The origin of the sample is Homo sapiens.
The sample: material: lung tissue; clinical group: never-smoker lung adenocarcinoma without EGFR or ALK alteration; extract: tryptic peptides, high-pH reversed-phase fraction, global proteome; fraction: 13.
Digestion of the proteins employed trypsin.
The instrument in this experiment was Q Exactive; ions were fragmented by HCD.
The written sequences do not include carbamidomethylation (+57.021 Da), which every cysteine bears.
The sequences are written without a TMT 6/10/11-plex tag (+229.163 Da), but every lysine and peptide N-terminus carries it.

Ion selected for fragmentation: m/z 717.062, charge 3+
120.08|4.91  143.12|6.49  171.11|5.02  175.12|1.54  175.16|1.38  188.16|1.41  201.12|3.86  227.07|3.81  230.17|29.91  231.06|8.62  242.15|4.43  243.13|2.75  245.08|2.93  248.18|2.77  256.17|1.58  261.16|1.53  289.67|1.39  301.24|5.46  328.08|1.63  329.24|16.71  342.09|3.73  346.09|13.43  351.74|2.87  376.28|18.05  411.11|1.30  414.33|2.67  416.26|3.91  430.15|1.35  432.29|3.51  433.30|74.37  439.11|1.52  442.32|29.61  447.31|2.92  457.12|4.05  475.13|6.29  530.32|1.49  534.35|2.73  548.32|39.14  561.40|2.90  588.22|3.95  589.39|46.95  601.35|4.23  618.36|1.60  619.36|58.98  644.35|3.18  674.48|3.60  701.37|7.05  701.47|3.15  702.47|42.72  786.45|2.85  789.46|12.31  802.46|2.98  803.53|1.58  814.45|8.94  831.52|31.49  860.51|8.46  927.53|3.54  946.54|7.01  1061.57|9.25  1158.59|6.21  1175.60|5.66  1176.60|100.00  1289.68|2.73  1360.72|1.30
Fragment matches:
  376.28 y1 +K
  433.30 y2 +G
  548.32 y3 +D
  619.36 y4 +A
  789.46 y6 +AV
  860.51 y7 +A
  329.24 b1 +V
  442.32 b2 +I
  589.39 b3 +F
  702.47 b4 +L
  831.52 b5 +E
  946.54 b6 +D
  1061.57 b7 +D
  1176.60 b8 +D
  1289.68 b9 +I
  1360.72 b10 +A
  530.32 y3-H2O
  601.35 y4-H2O
  1158.59 b8-H2O
  301.24 a1
  414.33 a2
  561.40 a3
  674.48 a4
  803.53 a5
  143.12 internal AV-CO
  171.11 internal AV
  227.07 internal ED-H2O
  231.06 internal DD
  242.15 internal AAV
  243.13 internal LE
  245.08 internal ED
  256.17 internal IAA
  261.16 internal IF
  346.09 internal DDD
  475.13 internal EDDD
  120.08 imm(F)
  230.17 tag ion
Top candidate: VIFLEDDDIAAVADGK
Match confidence: almost certain
Alternative assignments: none close
Mods: only the fixed ones; Explained intensity: 88%; Bond coverage: 14 of 15; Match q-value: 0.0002; From protein: Glutamine--fructose-6-phosphate aminotransferase [isomerizing] 2 (GFPT2, O94808); Location: 274-289; Taxon: Homo sapiens; Order taken from the database: A11-V12